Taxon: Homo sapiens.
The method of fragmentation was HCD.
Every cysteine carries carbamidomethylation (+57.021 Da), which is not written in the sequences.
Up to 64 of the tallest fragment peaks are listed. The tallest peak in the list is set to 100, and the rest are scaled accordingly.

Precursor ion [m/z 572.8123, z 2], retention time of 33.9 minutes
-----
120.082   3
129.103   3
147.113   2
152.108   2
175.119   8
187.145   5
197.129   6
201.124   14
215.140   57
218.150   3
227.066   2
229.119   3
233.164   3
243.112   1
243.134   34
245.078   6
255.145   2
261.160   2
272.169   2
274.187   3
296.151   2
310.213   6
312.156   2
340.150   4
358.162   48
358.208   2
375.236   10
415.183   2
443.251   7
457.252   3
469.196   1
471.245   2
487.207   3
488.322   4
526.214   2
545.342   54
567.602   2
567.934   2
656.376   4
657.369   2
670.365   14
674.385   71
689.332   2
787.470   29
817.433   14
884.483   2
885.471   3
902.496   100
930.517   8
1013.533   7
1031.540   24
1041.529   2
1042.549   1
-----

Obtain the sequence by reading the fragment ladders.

Precursor m/z 572.8123 at 2+ works out to 1143.610 Da neutral mass.

The y-ion series, read from the C-terminus, with a start of 19.018 (water plus a proton):
y1 175.119: +156.101 = R
y2 274.187: +99.068 = V
y3 375.236: +101.049 = T
y4 488.322: +113.086 = L/I
y5 545.342: +57.020 = G
y6 674.385: +129.043 = E
y7 787.470: +113.085 = L/I
y8 902.496: +115.026 = D
y9 1031.540: +129.044 = E
From the final y ion to the full peptide (MH+): 113.08 = L/I

b series | from N-terminus | start H+ (1.007):
b2 243.134: +242.127 = possibly E + L/I, or K + N
b3 358.162: +115.028 = D
b4 471.245: +113.083 = L/I

Match: LEDIEGLTVR, calculated mass 1143.614 Da. The mass differences alone cannot distinguish L from I.

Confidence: 90%
Fragment annotation:
175.12  y1
274.19  y2
375.24  y3
488.32  y4
545.34  y5
674.39  y6
787.47  y7
902.50  y8
1031.54  y9
243.13  b2
358.16  b3
471.25  b4
358.21  y3-NH3
656.38  y6-H2O
884.48  y8-H2O
885.47  y8-NH3
1013.53  y9-H2O
340.15  b3-H2O
215.14  a2
443.25  a4
201.12  internal-TV
227.07  internal-ED-H2O
229.12  internal-DI
245.08  internal-ED
415.18  internal-DIEG
487.21  internal-EDIE